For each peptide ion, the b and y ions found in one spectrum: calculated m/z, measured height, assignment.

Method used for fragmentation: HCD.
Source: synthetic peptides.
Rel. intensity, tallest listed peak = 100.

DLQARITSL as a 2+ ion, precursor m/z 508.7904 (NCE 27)
132.102 36 y1
219.134 43 y2
229.118 33 b2
320.182 8 y3
357.177 10 b3
394.735 9 y7²⁺
399.727 5 b7²⁺
443.243 7 b8²⁺
451.277 2 y8²⁺
584.315 11 b5
589.367 18 y5
660.404 76 y6
697.399 14 b6
788.462 100 y7
798.447 36 b7
885.479 24 b8

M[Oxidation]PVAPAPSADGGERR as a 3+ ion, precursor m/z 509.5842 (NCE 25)
166.114 6 y2²⁺
175.119 2 y1
245.095 11 b2
287.656 16 y5²⁺
331.220 2 y2
344.164 16 b3
345.170 4 y6²⁺
415.201 15 b4
472.731 10 y9²⁺
508.249 10 y10²⁺
556.776 100 y11²⁺
574.306 5 y5
583.291 3 b6
592.294 56 y12²⁺
641.829 34 y13²⁺
676.817 1 b14²⁺
690.355 22 y14²⁺
953.440 3 b10
1196.525 2 b13

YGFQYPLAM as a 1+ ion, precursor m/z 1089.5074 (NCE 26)
221.095 3 y2
368.160 5 b3
431.232 100 y4
496.219 33 b4
594.296 40 y5
659.282 53 b5
756.335 6 b6
869.419 20 b7
940.456 38 b8

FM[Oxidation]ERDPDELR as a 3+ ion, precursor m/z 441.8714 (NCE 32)
175.119 36 y1
288.203 76 y2
295.111 4 b2
315.166 12 y5²⁺
348.145 15 b5²⁺
417.246 60 y3
450.730 24 y7²⁺
515.252 100 y8²⁺
532.273 26 y4
580.255 9 b4
588.769 96 y9²⁺
629.325 95 y5
695.282 9 b5
744.352 10 y6
907.361 1 b7

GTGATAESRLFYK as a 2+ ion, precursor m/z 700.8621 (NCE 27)
147.113 50 y1
216.098 11 b3
287.135 39 b4
310.176 72 y2
388.183 22 b5
457.245 17 y3
557.798 50 y9²⁺
593.317 17 y10²⁺
621.828 100 y11²⁺
672.351 11 y12²⁺
726.430 11 y5
813.462 28 y6
831.396 11 b9
942.504 50 y7
944.480 22 b10
1013.541 72 y8
1091.548 78 b11
1114.589 72 y9
1242.648 17 y11
1254.611 56 b12

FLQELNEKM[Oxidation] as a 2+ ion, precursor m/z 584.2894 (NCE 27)
166.053 27 y1
261.160 60 b2
294.148 26 y2
325.663 4 y5²⁺
389.218 30 b3
423.191 18 y3
454.213 43 y7²⁺
510.755 22 y8²⁺
518.261 18 b4
537.234 49 y4
631.345 7 b5
650.318 47 y5
745.388 2 b6
779.360 78 y6
874.430 6 b7
907.419 100 y7
1002.525 3 b8
1020.503 12 y8

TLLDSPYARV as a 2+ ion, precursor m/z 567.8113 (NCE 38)
118.086 1 y1
215.139 51 b2
274.187 3 y2
303.174 6 y5²⁺
345.224 4 y3
346.690 2 y6²⁺
443.250 2 b4
508.288 7 y4
605.341 40 y5
692.373 100 y6
790.398 2 b7
807.400 58 y7
920.484 65 y8
1033.568 2 y9

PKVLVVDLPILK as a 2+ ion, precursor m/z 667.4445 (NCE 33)
147.113 18 y1
226.155 100 b2
260.197 25 y2
325.223 78 b3
373.281 2 y3
399.260 2 y7²⁺
438.307 30 b4
470.334 85 y4
481.308 3 b9²⁺
537.376 26 b5
583.418 48 y5
618.918 18 y11²⁺
636.444 10 b6
698.445 25 y6
751.471 11 b7
797.513 56 y7
864.555 18 b8
896.582 58 y8
961.608 3 b9
1009.666 74 y9
1074.692 9 b10
1108.734 70 y10
1187.776 3 b11
1236.829 3 y11

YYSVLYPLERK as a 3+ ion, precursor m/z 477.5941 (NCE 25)
303.214 3 y2
321.700 32 y5²⁺
327.134 15 b2
403.232 14 y6²⁺
414.166 3 b3
432.257 5 y3
459.774 18 y7²⁺
509.308 9 y8²⁺
513.234 2 b4
545.341 8 y4
552.824 100 y9²⁺
626.318 5 b5
634.356 39 y10²⁺
642.393 80 y5
805.457 21 y6
918.541 12 y7

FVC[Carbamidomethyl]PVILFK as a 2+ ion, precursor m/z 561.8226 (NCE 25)
147.113 5 y1
247.144 50 b2
294.181 6 y2
310.213 2 y5²⁺
358.739 2 y6²⁺
407.175 37 b3
407.265 7 y3
438.754 100 y7²⁺
488.288 6 y8²⁺
520.349 4 y4
619.418 3 y5
716.471 77 y6
829.464 1 b7
876.501 100 y7
975.570 4 y8

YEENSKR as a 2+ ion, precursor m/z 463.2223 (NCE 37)
175.119 56 y1
293.113 20 b2
303.214 9 y2
390.246 20 y3
504.289 47 y4
633.331 100 y5
762.374 71 y6